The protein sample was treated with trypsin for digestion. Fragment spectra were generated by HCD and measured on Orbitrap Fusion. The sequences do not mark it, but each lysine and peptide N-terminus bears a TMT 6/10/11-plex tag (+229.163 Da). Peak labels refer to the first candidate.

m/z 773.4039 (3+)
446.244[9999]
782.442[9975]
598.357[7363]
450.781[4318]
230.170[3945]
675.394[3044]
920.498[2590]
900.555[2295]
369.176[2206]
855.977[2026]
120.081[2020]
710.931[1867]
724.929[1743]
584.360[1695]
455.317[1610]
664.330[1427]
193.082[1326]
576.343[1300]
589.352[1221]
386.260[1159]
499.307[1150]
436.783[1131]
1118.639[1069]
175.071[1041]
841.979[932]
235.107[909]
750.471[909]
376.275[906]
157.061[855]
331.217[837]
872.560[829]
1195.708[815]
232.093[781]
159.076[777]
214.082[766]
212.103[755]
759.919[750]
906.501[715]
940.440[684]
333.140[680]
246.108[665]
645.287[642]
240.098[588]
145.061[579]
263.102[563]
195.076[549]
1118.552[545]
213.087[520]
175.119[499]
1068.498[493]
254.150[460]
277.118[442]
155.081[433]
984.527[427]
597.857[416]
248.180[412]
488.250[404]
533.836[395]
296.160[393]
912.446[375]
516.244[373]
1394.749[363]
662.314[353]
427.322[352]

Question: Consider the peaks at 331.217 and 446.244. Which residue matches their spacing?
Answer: The match is aspartate (D): gap 115.027, residue mass 115.027.

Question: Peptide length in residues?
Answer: Peptide length = 18 residues.

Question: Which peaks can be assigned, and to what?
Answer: 193.082 y2 +SS | 331.217 b1 +T | 446.244 b2 +D | 900.555 b4 +PK | 450.781 b4^2 | 499.307 b5^2 +P | 1195.708 b7 +PT | 598.357 b7^2 | 675.394 b9^2 +PG | 724.929 b10^2 +V | 782.442 b11^2 +D | 855.977 b12^2 +F | 920.498 b13^2 +E | 984.527 b14^2 +Q | 175.071 y2-H2O | 232.093 y3-H2O | 333.140 y4-H2O | 589.352 b7-H2O^2 | 872.560 a4 | 145.061 int. GS | 155.081 int. PG | 159.076 int. TG | 213.087 int. DP | 235.107 int. DF-CO | 246.108 int. TGS | 254.150 int. PGV | 263.102 int. DF | 277.118 int. FE | 296.160 int. PPT | 369.176 int. PGVD | 427.322 int. PK-CO | 455.317 int. PK | 516.244 int. PGVDF | 645.287 int. PGVDFE | 750.471 int. PKPPT | 120.081 imm(F) | 230.170 intact tag

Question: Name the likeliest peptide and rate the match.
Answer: TDPKPPTPGVDFEQTGSS
Est. probability: 0.99
Lower-ranked matches: none in contention

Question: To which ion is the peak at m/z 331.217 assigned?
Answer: The peak at m/z 331.217 is assigned to b1, which represents the first residue (T), charge 1+.

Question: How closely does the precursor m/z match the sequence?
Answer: m/z calculated: 773.4021. Resulting error: +2.4 ppm.

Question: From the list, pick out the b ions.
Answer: b1, b2, b4, b5, b7, b9, b10, b11, b12, b13 and b14.

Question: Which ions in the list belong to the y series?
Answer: y2.